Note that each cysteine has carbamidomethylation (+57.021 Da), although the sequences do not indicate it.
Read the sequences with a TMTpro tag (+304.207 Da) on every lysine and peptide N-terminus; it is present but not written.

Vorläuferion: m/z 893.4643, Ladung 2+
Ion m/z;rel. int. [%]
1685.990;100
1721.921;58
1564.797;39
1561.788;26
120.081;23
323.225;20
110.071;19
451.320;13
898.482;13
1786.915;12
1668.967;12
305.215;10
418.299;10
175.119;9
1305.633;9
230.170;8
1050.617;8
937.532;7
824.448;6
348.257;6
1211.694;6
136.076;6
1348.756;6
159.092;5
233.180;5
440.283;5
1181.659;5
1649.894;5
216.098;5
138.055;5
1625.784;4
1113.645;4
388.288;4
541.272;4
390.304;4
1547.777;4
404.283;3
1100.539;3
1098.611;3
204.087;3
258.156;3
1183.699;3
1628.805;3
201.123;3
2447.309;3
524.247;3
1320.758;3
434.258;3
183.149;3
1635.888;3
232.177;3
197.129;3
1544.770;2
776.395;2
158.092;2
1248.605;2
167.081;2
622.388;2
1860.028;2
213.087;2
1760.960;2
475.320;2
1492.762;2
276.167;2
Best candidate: LGFSDIIMPGEM[Oxidation]R
Est. probability: 0.85
Alternatives: LGFSDIIM[Oxidation]PGEMR [0.05]
The site of the modification is ambiguous.
Formula: C72[13C]7H129N17[15N]2O23S2 | Theoretical neutral mass: 1784.9126 Da | Error: +0.8 ppm | Explained intensity: 20% | Backbone bonds with an ion: 8 of 12 | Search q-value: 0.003 | From protein: Dedicator of cytokinesis protein 4 (Dock4, A0A8I5ZNR8) | Location: 389-401 | Order not fixed by the main ion series: S4-D5, P9-M12
Marked peaks for the leading candidate:
mz,ion
120.081,immonium F
158.092,y(1)-NH3
175.119,y(1)
258.156,y(2)-CH4SO
305.215,whole tag
390.304,a(1)
418.299,b(1)
475.320,b(2)
541.272,y(5)-CH4SO
622.388,b(3)
824.448,b(5)
898.482,y(8)-CH4SO
937.532,b(6)
1050.617,b(7)
1100.539,y(10)-CH4SO
1181.659,b(8)

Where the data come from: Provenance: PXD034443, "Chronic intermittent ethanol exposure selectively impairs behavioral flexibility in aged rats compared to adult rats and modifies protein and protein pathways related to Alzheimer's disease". The sample was sourced from Rattus norvegicus. The digest was prepared with trypsin. The experiment used Q Exactive HF as its mass spectrometer.